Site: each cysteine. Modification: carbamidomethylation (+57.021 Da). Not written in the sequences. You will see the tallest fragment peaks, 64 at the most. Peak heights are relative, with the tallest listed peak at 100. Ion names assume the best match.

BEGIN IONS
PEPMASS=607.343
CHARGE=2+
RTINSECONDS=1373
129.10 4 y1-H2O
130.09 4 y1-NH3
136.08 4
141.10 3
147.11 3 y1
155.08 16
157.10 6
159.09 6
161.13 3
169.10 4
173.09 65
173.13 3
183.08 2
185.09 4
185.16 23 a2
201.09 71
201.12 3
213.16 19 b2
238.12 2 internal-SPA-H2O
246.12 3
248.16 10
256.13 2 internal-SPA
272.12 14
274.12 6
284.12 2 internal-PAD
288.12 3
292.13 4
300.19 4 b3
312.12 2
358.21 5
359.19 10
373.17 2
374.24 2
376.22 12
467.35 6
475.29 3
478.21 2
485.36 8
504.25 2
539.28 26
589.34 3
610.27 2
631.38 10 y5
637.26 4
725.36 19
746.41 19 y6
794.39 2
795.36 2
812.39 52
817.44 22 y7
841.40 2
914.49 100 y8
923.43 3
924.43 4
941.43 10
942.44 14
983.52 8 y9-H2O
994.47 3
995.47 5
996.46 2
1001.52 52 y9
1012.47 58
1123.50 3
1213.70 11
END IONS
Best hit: VLSPADK[+42.0106]TNVK
Reliability: probable
Modifications: acetylation on K7
Bond coverage: 6 of 10
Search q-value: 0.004
Source protein: Hemoglobin subunit alpha (HBA1, P69905)
Organism: Homo sapiens
Precursor neutral mass: 1212.671 Da
Order not shown by the fragments: V1-L2, K7-V10

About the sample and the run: The sample derives from Homo sapiens. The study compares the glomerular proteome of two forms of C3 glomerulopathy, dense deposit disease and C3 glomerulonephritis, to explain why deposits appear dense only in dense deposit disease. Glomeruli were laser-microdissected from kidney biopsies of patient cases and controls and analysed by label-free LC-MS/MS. Experimental condition: material: laser-microdissected glomeruli (FFPE kidney biopsy). Protease for the digest: trypsin.